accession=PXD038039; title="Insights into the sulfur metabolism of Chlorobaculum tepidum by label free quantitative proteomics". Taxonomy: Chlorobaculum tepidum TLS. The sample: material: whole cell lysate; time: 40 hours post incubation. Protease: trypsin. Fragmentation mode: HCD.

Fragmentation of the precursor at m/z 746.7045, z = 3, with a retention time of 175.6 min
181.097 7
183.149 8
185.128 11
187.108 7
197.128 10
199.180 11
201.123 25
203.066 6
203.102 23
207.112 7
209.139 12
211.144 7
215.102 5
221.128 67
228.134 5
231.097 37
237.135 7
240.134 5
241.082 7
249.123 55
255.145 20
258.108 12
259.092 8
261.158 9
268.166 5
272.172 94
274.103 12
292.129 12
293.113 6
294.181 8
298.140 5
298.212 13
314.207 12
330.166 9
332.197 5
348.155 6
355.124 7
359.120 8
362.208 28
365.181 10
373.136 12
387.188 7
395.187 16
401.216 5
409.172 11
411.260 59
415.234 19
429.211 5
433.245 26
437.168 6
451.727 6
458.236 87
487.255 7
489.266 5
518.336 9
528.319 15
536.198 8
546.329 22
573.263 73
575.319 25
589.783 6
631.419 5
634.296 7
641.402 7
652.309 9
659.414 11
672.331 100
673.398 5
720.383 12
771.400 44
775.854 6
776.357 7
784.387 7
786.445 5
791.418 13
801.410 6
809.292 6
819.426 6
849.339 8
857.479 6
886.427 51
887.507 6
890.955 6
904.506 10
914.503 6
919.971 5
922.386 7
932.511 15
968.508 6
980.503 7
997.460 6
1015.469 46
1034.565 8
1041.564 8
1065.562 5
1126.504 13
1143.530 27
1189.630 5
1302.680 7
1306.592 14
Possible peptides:
- TFLALLSDAYQEDVVDGEPR	99%
Mods: none; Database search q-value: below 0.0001; Organism: Chlorobaculum tepidum; Neutral mass: 2237.092 Da
What each peak is:
272.17: y2
401.22: y3
458.24: y4
573.26: y5
672.33: y6
771.40: y7
886.43: y8
1015.47: y9
1143.53: y10
1306.59: y11
249.12: b2
362.21: b3
433.25: b4
546.33: b5
659.41: b6
932.51: b9
255.15: y2-NH3
997.46: y9-H2O
1126.50: y10-NH3
415.23: b4-H2O
528.32: b5-H2O
641.40: b6-H2O
914.50: b9-H2O
221.13: a2
518.34: a5
631.42: a6
185.13: internal LA
187.11: internal DV-CO
201.12: internal LS
203.07: internal SD
215.10: internal DV
258.11: internal QE
261.16: internal FL
274.10: internal SDA
292.13: internal YQ
298.21: internal LAL
314.21: internal LLS
332.20: internal FLA
355.12: internal QED-H2O
373.14: internal QED
387.19: internal LSDA
437.17: internal SDAY
536.20: internal YQED